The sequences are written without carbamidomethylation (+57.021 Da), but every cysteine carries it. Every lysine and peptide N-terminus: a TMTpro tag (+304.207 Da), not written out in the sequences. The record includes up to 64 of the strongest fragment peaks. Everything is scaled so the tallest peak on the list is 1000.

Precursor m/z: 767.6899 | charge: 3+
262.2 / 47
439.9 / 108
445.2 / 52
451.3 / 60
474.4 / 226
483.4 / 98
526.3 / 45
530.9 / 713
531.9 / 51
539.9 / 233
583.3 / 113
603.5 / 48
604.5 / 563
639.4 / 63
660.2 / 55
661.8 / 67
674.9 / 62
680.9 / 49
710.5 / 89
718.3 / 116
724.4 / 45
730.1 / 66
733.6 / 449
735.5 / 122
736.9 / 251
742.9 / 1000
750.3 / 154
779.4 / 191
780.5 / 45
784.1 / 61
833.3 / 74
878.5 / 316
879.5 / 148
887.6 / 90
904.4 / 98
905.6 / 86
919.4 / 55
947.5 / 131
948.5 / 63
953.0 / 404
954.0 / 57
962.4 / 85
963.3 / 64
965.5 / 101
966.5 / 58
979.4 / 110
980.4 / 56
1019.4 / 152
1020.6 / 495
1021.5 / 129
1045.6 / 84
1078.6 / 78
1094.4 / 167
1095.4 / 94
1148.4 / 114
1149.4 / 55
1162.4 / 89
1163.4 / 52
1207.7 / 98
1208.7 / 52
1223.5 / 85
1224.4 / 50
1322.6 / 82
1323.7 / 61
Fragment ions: 262.2 (y(2) +WG) | 979.4 (y(8)) | 1094.4 (y(9) +D) | 1223.5 (y(10) +E) | 583.3 (b(2) +DY) | 779.4 (b(4) +PV) | 878.5 (b(5) +V) | 439.9 (b(5)(2+)) | 965.5 (b(6) +S) | 483.4 (b(6)(2+)) | 1078.6 (b(7) +I) | 539.9 (b(7)(2+)) | 1207.7 (b(8) +E) | 604.5 (b(8)(2+)) | 1322.6 (b(9) +D) | 661.8 (b(9)(2+)) | 710.5 (b(10)(2+) +P) | 784.1 (b(11)(2+) +F) | 1020.6 (b(15)(2+)) | 718.3 (y(6)-NH3) | 962.4 (y(8)-NH3) | 947.5 (b(6)-H2O) | 780.5 (b(4) 13C) | 879.5 (b(5) 13C) | 948.5 (b(6)-H2O 13C) | 963.3 (y(8)-NH3 13C) | 966.5 (b(6) 13C) | 980.4 (y(8) 13C) | 1095.4 (y(9) 13C) | 1208.7 (b(8) 13C) | 1224.4 (y(10) 13C) | 1323.7 (b(9) 13C)
Peptide: DYPVVSIEDPFDQDDWG (99%)
Chemical formula: C98[13C]7H146N20[15N]2O36
Calculated mass: 2300.0446 Da
Precursor mass error: +1.4 ppm
Backbone bonds with an ion: 10 of 16
Protein match: Alpha-enolase (ENO1, P06733)
Protein positions: 286-302
Organism: Homo sapiens
Termini: one end was not made by the enzyme
Order taken from the database: D1-Y2, P3-V4, D12-D15, W16-G17

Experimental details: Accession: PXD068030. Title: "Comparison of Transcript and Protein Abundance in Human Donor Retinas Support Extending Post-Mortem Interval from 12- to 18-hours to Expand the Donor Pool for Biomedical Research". Sample organism: Homo sapiens. Sample conditions: material: retina (macular punch inferior to fovea); mixed in multiplex: post-mortem interval 12 h and 18 h, 7 donors; fraction: high pH fraction 20% acetonitrile. The enzyme used for digestion was trypsin. Fragmentation was carried out by CID, with Orbitrap Eclipse as the instrument. Expect fragment mass errors of up to 0.5 m/z.